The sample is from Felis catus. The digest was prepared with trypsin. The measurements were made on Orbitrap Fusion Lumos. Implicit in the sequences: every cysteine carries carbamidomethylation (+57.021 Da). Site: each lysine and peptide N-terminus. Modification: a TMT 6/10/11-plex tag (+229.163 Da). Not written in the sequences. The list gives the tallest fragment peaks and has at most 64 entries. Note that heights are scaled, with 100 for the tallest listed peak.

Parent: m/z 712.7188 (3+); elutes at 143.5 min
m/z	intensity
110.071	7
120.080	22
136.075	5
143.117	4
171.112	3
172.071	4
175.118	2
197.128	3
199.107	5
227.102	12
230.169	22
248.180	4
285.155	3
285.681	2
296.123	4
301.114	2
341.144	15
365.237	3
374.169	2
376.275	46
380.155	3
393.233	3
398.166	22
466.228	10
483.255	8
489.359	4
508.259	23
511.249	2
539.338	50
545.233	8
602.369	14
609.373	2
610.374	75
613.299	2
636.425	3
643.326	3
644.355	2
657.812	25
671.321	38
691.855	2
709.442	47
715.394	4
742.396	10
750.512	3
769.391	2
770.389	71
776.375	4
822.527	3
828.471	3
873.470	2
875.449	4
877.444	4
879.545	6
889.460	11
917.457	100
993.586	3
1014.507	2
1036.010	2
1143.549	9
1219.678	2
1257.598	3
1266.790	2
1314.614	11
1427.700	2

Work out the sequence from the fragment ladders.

The precursor ion at m/z 712.7188 carries charge 3+, so its neutral mass is 2135.135 Da.

y ions read from the C-terminal end; the starting point is water plus a proton (19.018):
y1 376.275: +357.257 = K(+229.16)
y2 539.338: +163.063 = Y
y3 610.374: +71.036 = A
y4 709.442: +99.068 = V
y5 822.527: +113.085 = L/I
y6 879.545: +57.018 = G
y7 993.586: +114.041 = N
y9 1219.678: +226.092 = possibly E + P (order not shown)
The last y ion falls 916.46 short of MH+, which corresponds to residues left unassigned

b ladder, starting at 1.007 for a proton, read from the N-terminus:
b1 393.233: +392.226 = Y with the terminal +229.16
b2 508.259: +115.026 = D
b3 671.321: +163.062 = Y
b4 770.389: +99.068 = V
b5 917.457: +147.068 = F
b6 1014.507: +97.050 = P
b7 1143.549: +129.042 = E
b8 1257.598: +114.049 = N
b9 1314.614: +57.016 = G
b10 1427.700: +113.086 = L/I

The match is YDYVFPENGLVAYK (calculated mass 2135.134 Da). The steps do not tell L from I, so the letters chosen there are not shown by the ladders.

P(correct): 99%
Marked peaks:
120.08,Imm-F
136.08,Imm-Y
143.12,GL-28 internal
171.11,GL internal
172.07,NG internal
199.11,PE-28 internal
227.10,PE internal
230.17,cleaved tag
285.16,NGL internal
301.11,ENG internal
341.14,PEN internal
365.24,a1
374.17,FPE internal
376.28,y1
393.23,b1
398.17,PENG internal
508.26,b2
511.25,PENGL internal
539.34,y2
610.37,y3
643.33,a3
671.32,b3
709.44,y4
742.40,a4
770.39,b4
822.53,y5
879.55,y6
889.46,a5
917.46,b5
993.59,y7
1014.51,b6
1143.55,b7
1219.68,y9
1257.60,b8
1314.61,b9
1427.70,b10